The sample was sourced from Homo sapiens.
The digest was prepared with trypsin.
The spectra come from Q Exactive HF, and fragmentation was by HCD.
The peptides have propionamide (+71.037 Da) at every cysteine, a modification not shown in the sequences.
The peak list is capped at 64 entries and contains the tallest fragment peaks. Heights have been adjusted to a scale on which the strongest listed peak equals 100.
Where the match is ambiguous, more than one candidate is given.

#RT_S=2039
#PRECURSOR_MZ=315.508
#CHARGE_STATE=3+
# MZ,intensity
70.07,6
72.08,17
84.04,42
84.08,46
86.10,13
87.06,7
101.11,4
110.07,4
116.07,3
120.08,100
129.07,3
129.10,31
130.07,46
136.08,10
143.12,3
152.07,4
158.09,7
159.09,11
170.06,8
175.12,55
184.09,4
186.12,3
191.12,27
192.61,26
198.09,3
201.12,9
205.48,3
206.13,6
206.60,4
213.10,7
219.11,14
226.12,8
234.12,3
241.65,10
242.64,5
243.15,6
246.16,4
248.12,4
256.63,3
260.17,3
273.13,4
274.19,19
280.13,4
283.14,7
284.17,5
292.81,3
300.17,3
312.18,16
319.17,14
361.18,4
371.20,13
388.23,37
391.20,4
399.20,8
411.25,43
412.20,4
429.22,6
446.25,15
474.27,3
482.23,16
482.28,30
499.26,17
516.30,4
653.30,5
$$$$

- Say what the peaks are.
  175.12 = y1 +R, 274.19 = y2 +V, 388.23 = y3 +N, 243.15 = b2 +KN, 429.22 = b3 +W, 158.09 = y1-NH3, 371.20 = y3-NH3, 499.26 = y4-NH3, 226.12 = b2-NH3, 412.20 = b3-NH3, 206.60 = b3-NH3++, 101.11 = a1, 72.08 = Imm-V, 84.04 = Imm-Q-NH3, 84.08 = Imm-K-NH3, 87.06 = Imm-N, 159.09 = Imm-W

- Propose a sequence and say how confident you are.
  - KNWQNVR | 99%

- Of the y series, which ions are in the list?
  y1, y2 and y3.